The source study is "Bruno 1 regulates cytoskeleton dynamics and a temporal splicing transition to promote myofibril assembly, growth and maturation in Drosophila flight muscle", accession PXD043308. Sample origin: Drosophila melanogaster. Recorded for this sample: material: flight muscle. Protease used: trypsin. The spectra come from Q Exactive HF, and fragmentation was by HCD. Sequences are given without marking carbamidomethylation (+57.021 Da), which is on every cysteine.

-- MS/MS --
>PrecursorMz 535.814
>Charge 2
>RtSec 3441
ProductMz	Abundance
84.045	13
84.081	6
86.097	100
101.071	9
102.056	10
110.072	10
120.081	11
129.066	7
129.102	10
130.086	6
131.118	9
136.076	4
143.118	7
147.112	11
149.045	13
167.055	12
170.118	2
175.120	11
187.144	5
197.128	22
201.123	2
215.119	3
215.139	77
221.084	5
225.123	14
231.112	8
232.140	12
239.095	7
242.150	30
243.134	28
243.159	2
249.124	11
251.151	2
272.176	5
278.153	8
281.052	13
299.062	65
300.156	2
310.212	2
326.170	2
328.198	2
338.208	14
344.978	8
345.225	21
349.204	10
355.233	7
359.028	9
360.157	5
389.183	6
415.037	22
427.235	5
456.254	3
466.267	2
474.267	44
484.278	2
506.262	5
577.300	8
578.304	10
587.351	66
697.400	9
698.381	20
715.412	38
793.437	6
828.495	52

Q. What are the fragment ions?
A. {"84.05": "imm. E-H2O", "86.10": "imm. L/I", "101.07": "imm. Q", "102.06": "a1", "175.12": "y1", "215.14": "a2", "225.12": "b2-H2O", "232.14": "y2", "242.15": "int(LQ)", "243.13": "b2", "300.16": "int(ELG)", "328.20": "y3-NH3", "338.21": "b3-H2O", "345.23": "y3", "349.20": "y6-H2O²⁺", "355.23": "int(ILQ)", "456.25": "y4-H2O", "466.27": "b4-H2O", "474.27": "y4", "484.28": "b4", "587.35": "y5", "697.40": "y6-H2O", "698.38": "y6-NH3", "715.41": "y6", "828.50": "y7"}

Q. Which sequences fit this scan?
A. EILQIELGR
Probability: 0.99